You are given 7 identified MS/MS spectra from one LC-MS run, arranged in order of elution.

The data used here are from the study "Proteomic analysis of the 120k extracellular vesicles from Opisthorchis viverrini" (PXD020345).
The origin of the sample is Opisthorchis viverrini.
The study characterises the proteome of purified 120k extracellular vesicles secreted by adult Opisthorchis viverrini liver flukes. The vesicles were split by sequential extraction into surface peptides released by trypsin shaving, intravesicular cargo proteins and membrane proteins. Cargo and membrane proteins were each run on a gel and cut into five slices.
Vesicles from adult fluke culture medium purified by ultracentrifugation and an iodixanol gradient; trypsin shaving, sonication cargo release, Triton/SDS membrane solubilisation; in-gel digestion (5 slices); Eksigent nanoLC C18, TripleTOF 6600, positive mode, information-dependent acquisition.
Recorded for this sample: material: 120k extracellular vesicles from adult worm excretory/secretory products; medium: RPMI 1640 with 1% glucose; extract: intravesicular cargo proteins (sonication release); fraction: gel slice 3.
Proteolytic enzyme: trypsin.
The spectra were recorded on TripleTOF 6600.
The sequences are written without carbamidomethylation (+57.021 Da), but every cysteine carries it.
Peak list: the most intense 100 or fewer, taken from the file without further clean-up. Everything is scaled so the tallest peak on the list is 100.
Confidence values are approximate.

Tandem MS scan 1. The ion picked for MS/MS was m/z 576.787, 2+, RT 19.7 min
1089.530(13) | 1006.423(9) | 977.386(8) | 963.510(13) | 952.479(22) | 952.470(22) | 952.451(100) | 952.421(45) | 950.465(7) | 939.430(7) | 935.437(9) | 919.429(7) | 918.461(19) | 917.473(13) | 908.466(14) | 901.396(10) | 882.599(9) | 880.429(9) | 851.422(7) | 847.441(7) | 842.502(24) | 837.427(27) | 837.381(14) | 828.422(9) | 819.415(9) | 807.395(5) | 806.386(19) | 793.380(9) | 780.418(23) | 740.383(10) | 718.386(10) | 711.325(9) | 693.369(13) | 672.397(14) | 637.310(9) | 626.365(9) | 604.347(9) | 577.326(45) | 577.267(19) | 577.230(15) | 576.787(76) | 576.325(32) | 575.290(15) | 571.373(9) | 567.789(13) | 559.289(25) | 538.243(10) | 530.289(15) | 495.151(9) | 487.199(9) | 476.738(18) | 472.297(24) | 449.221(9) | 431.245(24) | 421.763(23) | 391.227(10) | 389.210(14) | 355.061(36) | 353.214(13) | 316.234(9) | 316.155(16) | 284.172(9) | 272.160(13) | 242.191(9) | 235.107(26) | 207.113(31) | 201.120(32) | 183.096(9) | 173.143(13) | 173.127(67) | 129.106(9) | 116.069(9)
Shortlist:
1. SIDGSYVFHK: 0.99
Molecular formula: C53H77N13O16
Fragment assignments:
- 129.106: y(1)-18
- 173.127: a(2)
- 201.120: b(2)
- 284.172: y(2)
- 316.155: b(3)
- 431.245: y(3)
- 476.738: y(8)(2+)
- 530.289: y(4)
- 567.789: parent-18(2+)
- 576.787: parent(2+)
- 693.369: y(5)
- 780.418: y(6)
- 819.415: y(7)-18
- 837.427: y(7)
- 851.422: b(8)-18
- 935.437: y(8)-17
- 952.451: y(8)
- 1006.423: b(9)

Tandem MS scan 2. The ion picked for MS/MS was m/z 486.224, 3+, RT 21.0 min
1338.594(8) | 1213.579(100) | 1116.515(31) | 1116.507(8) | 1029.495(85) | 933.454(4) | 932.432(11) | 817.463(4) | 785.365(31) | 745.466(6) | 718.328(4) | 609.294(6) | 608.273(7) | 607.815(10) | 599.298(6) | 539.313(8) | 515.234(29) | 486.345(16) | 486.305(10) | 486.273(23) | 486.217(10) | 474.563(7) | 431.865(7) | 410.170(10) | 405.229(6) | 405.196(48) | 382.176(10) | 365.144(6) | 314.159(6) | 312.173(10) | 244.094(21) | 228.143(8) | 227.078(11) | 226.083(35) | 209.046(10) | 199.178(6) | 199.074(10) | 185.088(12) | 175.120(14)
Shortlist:
1. ENPSPFMDNIHR: 0.99
Molecular formula: C62H93N19O20S
Fragment assignments:
- 175.120: y(1)
- 185.088: internal PS
- 226.083: b(2)-18
- 244.094: b(2)
- 312.173: y(2)
- 405.196: y(10)(3+)
- 410.170: b(4)-18
- 486.217: parent(3+)
- 515.234: y(8)(2+)
- 539.313: y(4)
- 718.328: internal PFMDNI
- 785.365: y(6)
- 932.432: y(7)
- 1029.495: y(8)
- 1116.515: y(9)
- 1213.579: y(10)

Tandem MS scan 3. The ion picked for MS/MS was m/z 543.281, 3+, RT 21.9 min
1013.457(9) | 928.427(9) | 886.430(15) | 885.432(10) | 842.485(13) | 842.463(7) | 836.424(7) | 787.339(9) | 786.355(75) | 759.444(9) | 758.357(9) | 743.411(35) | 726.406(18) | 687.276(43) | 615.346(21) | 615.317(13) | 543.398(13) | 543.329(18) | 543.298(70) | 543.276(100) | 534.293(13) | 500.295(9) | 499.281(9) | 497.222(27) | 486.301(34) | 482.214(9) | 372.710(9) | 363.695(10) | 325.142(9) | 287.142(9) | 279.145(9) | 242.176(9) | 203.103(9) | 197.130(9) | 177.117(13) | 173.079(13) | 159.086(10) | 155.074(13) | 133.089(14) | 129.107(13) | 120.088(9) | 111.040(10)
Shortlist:
1. HWSFEVVQEGGKPK: 0.90
Molecular formula: C75H110N20O21
Fragment assignments:
- 363.695: y(7)-17(2+)
- 486.301: y(5)
- 543.276: parent(3+)
- 615.346: y(6)
- 687.276: b(5)
- 726.406: y(7)-17
- 743.411: y(7)
- 758.357: a(6)
- 786.355: b(6)
- 842.463: y(8)
- 885.432: b(7)
- 1013.457: b(8)

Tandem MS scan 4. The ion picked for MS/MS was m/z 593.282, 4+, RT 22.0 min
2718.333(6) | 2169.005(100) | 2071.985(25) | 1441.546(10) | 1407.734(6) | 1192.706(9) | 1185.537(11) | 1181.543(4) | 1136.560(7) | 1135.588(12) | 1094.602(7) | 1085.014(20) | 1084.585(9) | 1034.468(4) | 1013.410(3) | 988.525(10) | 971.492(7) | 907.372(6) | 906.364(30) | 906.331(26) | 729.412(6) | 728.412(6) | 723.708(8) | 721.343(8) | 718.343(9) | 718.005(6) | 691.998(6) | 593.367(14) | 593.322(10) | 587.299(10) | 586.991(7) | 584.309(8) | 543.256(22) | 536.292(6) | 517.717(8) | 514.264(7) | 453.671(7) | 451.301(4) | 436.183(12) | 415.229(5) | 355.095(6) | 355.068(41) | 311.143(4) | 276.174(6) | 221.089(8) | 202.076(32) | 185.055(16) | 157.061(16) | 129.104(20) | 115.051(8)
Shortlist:
1. SNPTLRPYPYFKPEEDCEK: 0.90
Molecular formula: C106H156N26O34S
Fragment assignments:
- 129.104: y(1)-18
- 185.055: b(2)-17
- 202.076: b(2)
- 276.174: internal FK
- 311.143: internal YF
- 436.183: y(3)
- 453.671: y(7)(2+)
- 517.717: y(8)(2+)
- 536.292: internal PYFK
- 721.343: y(11)(2+)
- 723.708: y(17)(3+)
- 728.412: internal PTLRPY
- 906.364: y(7)
- 907.372: y(7) iso1
- 1034.468: y(8)
- 1085.014: y(17)(2+)
- 1181.543: y(9)
- 2071.985: y(16)
- 2169.005: y(17)

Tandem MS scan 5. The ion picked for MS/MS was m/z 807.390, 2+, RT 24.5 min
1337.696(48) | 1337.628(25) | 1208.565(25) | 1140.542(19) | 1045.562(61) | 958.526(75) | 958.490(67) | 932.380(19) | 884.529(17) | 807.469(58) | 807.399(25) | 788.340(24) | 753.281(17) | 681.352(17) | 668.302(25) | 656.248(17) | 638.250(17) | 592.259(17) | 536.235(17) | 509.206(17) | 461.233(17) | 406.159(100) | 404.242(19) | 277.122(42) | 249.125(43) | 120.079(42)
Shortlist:
1. FEEYSPELNTISGK: 0.90
Molecular formula: C72H108N16O26
Fragment assignments:
- 120.079: Imm-F
- 249.125: a(2)
- 277.122: b(2)
- 404.242: y(4)
- 406.159: b(3)
- 638.250: b(5)-18
- 656.248: b(5)
- 753.281: b(6)
- 958.526: y(9)
- 1045.562: y(10)
- 1208.565: y(11)
- 1337.628: y(12)

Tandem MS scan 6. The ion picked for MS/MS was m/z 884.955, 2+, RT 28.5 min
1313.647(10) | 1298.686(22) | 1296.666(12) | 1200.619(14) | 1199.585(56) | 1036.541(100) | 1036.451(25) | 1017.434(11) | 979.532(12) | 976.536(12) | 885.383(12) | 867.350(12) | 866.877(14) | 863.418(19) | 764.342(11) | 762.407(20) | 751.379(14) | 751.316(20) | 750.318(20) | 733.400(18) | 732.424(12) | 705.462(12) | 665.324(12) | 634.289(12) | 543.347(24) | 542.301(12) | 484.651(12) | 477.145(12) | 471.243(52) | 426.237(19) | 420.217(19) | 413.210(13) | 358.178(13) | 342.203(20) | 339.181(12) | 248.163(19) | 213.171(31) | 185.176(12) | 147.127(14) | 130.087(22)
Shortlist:
1. VLEEVYGTYGDPLSVK: 0.90
Molecular formula: C81H125N17O27
Fragment assignments:
- 130.087: y(1)-17
- 342.203: b(3)
- 413.210: internal DPLS
- 471.243: b(4)
- 543.347: y(5)
- 733.400: b(6)
- 979.532: y(9)
- 1036.541: y(10)
- 1199.585: y(11)
- 1298.686: y(12)

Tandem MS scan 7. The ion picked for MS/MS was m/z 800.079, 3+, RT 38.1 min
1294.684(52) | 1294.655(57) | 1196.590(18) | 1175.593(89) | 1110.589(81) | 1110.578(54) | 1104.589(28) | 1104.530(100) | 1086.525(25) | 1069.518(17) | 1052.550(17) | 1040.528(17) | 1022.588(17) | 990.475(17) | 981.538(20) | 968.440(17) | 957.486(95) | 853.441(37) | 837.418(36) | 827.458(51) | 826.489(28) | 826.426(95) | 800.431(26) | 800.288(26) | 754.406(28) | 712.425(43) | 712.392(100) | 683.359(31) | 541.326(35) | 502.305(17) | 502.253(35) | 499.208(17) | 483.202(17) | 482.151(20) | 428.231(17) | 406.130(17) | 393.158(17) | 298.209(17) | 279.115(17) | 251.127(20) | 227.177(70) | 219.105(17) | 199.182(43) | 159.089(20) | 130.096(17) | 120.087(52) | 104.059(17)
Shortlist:
1. LLADQPNTWAIAFMNPISGGGPK: 0.90
Molecular formula: C109H168N28O31S
Fragment assignments:
- 159.089: Imm-W
- 199.182: a(2)
- 227.177: b(2)
- 279.115: internal FM
- 298.209: b(3)
- 393.158: internal FMN
- 502.253: y(6)
- 683.359: internal PNTWAI
- 712.392: y(8)
- 826.426: y(9)
- 853.441: b(8)
- 957.486: y(10)
- 1086.525: y(21)(2+)
- 1104.530: y(11)
- 1110.578: b(10)
- 1175.593: y(12)
- 1294.684: b(12)